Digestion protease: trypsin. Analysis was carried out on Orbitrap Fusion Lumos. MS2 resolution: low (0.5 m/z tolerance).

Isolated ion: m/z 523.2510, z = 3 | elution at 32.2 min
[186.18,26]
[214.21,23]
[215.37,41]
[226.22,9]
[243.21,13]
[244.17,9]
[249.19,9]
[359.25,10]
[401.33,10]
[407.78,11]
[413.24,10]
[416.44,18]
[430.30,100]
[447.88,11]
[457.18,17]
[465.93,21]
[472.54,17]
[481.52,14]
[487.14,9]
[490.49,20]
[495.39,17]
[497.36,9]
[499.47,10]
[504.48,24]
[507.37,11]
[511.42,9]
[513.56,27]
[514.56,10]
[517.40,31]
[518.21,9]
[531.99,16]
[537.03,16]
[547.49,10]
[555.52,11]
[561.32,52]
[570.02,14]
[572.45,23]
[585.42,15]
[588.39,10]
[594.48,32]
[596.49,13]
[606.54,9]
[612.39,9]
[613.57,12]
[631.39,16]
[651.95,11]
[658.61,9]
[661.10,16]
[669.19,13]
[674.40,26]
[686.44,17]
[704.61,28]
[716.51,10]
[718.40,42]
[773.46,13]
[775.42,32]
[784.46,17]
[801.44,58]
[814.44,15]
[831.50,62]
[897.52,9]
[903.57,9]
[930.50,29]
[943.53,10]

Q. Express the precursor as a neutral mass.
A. 1566.731 Da; that is (m/z − 1.00728) times 3.

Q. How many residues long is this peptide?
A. It contains 13 residues.

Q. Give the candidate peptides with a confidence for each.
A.
#1 C[+57.0215]SEC[+57.0215]KKTIMPGTR	99%

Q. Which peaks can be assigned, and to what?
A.
430.30,y4
561.32,y5
674.40,y6
775.42,y7
903.57,y8
596.49,y10^2
661.10,y11^2
704.61,y12^2
537.03,b4
447.88,b7^2
504.48,b8^2
570.02,b9^2
517.40,precursor-18^3

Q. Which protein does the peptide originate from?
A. Four and a half LIM domains protein 2 (FHL2, A0A6J0STJ7), residues 101 to 113.